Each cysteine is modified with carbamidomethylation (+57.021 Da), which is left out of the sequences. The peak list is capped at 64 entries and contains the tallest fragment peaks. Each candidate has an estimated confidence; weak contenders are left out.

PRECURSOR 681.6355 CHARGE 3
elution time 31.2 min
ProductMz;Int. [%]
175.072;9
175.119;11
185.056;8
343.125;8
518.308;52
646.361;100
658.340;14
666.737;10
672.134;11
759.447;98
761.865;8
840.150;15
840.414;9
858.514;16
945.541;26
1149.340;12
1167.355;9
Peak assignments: 175.119 (y1), 518.308 (y3), 646.361 (y4), 759.447 (y5), 858.514 (y6), 945.541 (y7), 185.056 (b2-H2O), 343.125 (b4-H2O), 175.072 (a2)
Likeliest peptide: DSGTM[+15.9949]GSDSDESVIQTK[+114.0429]R, 90%
PTMs: oxidation on M5 and a diglycine remnant of ubiquitin on K17
Chemical formula: C78H131N25O37S
Calculated mass: 2041.8858 Da
Cleavages seen: 6 of 17
Species: Mus musculus

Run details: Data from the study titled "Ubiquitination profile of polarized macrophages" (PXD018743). Biological source: Mus musculus. Sample details: material: macrophages; treatment: lipopolysaccharide; extract: K-ε-GG ubiquitin remnant peptide enrichment. Digestion: trypsin. Instrument and fragmentation method: Q Exactive, HCD.